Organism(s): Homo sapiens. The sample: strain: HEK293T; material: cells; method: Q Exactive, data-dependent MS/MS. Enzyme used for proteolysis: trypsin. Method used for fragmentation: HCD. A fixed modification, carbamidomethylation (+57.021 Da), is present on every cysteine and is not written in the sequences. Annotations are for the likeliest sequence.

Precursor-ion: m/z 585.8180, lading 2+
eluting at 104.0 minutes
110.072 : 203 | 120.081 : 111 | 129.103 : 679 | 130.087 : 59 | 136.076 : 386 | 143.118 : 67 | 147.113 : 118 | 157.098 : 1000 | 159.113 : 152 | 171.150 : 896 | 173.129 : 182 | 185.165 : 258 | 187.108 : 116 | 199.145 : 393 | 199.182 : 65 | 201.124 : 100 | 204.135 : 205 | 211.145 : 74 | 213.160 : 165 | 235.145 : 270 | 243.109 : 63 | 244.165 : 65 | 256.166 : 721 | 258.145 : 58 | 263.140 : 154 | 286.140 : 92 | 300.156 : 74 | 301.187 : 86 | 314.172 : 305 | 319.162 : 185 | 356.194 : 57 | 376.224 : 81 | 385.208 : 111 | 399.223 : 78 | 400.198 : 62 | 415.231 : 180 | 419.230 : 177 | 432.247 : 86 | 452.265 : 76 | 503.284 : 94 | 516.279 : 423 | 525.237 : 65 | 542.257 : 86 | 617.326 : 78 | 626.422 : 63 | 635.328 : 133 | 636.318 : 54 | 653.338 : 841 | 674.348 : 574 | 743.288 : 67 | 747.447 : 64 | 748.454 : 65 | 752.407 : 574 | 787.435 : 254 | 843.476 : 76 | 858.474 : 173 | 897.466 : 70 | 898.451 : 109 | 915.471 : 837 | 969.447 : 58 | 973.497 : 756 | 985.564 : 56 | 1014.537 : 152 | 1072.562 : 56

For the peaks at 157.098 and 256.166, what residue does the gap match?
With a residue mass of 99.068, valine (V) matches the gap of 99.068.

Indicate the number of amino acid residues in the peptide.
Its length is 10 residues.

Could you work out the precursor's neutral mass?
1169.621 Da, which is the difference m/z − 1.00728 multiplied by 2.

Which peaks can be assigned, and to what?
147.113 [y1], 244.165 [y2], 301.187 [y3], 415.231 [y4], 516.279 [y5], 653.338 [y6], 752.407 [y7], 915.471 [y8], 1014.537 [y9], 157.098 [b1], 256.166 [b2], 419.230 [b3], 130.087 [y1-NH3], 635.328 [y6-H2O], 897.466 [y8-H2O], 898.451 [y8-NH3], 129.103 [a1], 235.145 [internal VY-CO], 263.140 [internal VY], 400.198 [internal YVH], 110.072 [imm(H)], 136.076 [imm(Y)]

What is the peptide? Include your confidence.
(carb)-LVYVHTNGPK
Probability correct: 0.99

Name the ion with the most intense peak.
For m/z 157.098, the assignment is b1: the first residue (L), charge 1+.